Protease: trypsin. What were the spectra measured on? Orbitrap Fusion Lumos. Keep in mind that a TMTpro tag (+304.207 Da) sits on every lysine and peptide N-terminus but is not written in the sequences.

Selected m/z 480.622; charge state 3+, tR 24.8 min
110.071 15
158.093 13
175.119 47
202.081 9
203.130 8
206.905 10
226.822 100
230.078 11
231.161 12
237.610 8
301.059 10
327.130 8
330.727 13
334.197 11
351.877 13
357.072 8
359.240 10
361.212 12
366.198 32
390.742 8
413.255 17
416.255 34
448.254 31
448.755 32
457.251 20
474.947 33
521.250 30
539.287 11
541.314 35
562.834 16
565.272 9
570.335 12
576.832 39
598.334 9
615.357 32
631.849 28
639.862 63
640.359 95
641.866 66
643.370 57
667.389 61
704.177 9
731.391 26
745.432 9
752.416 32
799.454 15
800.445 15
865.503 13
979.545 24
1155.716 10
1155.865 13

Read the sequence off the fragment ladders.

In neutral form, the 3+ precursor at m/z 480.622 has a mass of 1438.844 Da.

y series, C-terminal residue first, counted from water plus a proton (19.018):
y1 175.119: +156.101 = R
y3 359.240: +184.121 = a gap consistent with A + L/I
y5 615.357: +256.117 = a mass that would fit Q + Q
y6 752.416: +137.059 = H
y7 865.503: +113.087 = L/I
y8 979.545: +114.042 = N
Delta mass, final y ion to intact peptide (MH+): 460.31 = R with the terminal +304.21

Result: RNLH(256.117 Da)(184.121 Da)R, incomplete where a mass is shown. Each L may be isoleucine.

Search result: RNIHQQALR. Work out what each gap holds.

256.117 Da is QQ, whose residues add up to 256.117.
184.121 Da is AL, whose residues add up to 184.121.
Total: 1438.844 Da calculated, 1438.844 Da from the precursor.

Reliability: very high
Fragment matches: imm H 110.071, y1-NH3 158.093, y1 175.119, b1 2+ 231.161, y3 359.240, b4 2+ 413.255, p-NH3 3+ 474.947, b6 2+ 541.314, b7 2+ 576.832, y5-NH3 598.334, y5 615.357, y6 752.416, y7 865.503, y8 979.545